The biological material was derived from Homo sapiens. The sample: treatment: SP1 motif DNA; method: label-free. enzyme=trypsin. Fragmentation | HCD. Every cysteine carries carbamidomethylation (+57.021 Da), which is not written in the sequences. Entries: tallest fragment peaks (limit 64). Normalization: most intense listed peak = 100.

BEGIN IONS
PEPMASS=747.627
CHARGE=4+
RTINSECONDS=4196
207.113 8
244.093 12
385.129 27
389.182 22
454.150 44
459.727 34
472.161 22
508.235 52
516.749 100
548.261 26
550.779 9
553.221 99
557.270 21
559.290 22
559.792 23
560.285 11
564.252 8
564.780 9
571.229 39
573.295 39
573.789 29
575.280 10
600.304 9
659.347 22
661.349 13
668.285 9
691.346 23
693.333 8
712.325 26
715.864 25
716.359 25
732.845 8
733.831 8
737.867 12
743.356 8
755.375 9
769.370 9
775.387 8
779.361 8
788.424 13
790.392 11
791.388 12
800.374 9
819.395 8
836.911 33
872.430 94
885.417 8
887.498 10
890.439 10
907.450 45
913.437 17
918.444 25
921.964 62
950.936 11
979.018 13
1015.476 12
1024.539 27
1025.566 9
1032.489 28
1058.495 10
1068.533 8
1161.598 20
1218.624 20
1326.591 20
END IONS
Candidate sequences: {"PAQNHLEQNLVAYQYGHHVYYTTIK": 0.99}
Modified residues: none | Chemical formula: C137H199N37O39 | Calculated monoisotopic mass: 2986.4726 Da | Share of listed intensity explained: 48% | Bond coverage: 15 of 24 | Species: Homo sapiens
Ions assigned: [(459.727, "b(8)^2+"), (508.235, "b(9)-17^2+"), (516.749, "b(9)^2+"), (548.261, "b(5)"), (564.780, "b(10)-17^2+"), (573.295, "b(10)^2+"), (661.349, "b(6)"), (691.346, "y(11)^2+"), (743.356, "prec-17^4+"), (755.375, "y(12)^2+"), (788.424, "y(6)"), (790.392, "b(7)"), (836.911, "y(13)^2+"), (872.430, "y(14)^2+"), (885.417, "b(15)^2+"), (887.498, "y(7)"), (913.437, "y(15)-17^2+"), (918.444, "b(8)"), (921.964, "y(15)^2+"), (1015.476, "b(9)-17"), (1024.539, "y(8)"), (1032.489, "b(9)"), (1161.598, "y(9)"), (1218.624, "y(10)")]